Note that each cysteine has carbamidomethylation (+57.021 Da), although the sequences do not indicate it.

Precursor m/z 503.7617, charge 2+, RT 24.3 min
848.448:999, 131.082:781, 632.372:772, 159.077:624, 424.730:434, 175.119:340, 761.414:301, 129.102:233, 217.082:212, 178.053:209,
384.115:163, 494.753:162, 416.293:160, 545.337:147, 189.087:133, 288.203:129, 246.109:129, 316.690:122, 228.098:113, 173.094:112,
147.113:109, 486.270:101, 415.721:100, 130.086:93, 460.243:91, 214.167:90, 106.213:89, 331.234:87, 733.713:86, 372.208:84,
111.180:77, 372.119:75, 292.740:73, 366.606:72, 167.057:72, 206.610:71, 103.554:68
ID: SASESEIKR (confident)
Modified residues: none
Error: -0.2 ppm
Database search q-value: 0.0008
Ions assigned:
- a2, 131.082
- b2, 159.077
- y1, 175.119
- internal SE-CO, 189.087
- internal SE, 217.082
- b3-H2O, 228.098
- b3, 246.109
- y5 2+, 316.690
- y6-H2O 2+, 372.208
- y7-H2O 2+, 415.721
- y3, 416.293
- y7 2+, 424.730
- y8 2+, 460.243
- precursor-H2O 2+, 494.753
- y4, 545.337
- y5, 632.372
- y6, 761.414
- y7, 848.448

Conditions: Enzyme used for proteolysis: trypsin. For these measurements the instrument was Q Exactive and fragmentation was done by HCD.